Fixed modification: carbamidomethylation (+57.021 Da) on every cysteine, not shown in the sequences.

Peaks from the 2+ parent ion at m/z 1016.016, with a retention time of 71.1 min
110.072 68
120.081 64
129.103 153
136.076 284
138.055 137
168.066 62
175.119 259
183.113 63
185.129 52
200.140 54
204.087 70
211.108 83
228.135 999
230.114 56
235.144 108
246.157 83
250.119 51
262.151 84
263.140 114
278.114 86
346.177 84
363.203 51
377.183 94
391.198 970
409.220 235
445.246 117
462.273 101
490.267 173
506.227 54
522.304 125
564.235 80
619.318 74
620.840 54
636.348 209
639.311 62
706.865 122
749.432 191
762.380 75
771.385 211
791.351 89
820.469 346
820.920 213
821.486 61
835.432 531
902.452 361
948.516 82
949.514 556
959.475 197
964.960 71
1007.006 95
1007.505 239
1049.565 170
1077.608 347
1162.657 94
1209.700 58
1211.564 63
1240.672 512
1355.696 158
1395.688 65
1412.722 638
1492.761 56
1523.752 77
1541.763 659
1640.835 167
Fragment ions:
  228.135 b2
  391.198 b3
  1541.763 y13
  1412.722 y12
  949.514 y8
  1240.672 y10
  902.452 y15++
  1077.608 y9
  820.469 y7
  136.076 imm(Y)
  175.119 y1
  1007.505 precursor-NH3++
  409.220 y3
  820.920 y14++
  771.385 y13++
  636.348 y5
  959.475 y16++
  749.432 y6
  490.267 b4
  1640.835 y14
  1355.696 y11
  522.304 y4
  706.865 y12++
  263.140 internal YV
  235.144 internal YV-CO
  462.273 a4
  1007.006 precursor-H2O++
  377.183 internal NYV
  278.114 internal NY
  211.108 b2-NH3
  246.157 y2
  1523.752 y13-H2O
  762.380 y13-H2O++
  1395.688 b12
  1211.564 b10
  506.227 internal NYVE
  200.140 a2
  620.840 y10++
  185.129 internal AL
  250.119 internal NY-CO
  363.203 a3
Assignment: LNYVEGDYKEALNIYAR [high, 99%]
Mods: none
Molecular formula: C92H139N23O29
Monoisotopic mass: 2030.0109 Da
Bonds covered: 16 of 16
Protein's organism: Homo sapiens
Observed mass: 2030.017 Da
Order not shown by the fragments: none

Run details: The sample material stems from Homo sapiens. Sample conditions: material: bladder tissue; method: LC-MS/MS, Q Exactive HF. The proteins underwent trypsin digestion. The peptide ions were fragmented by HCD.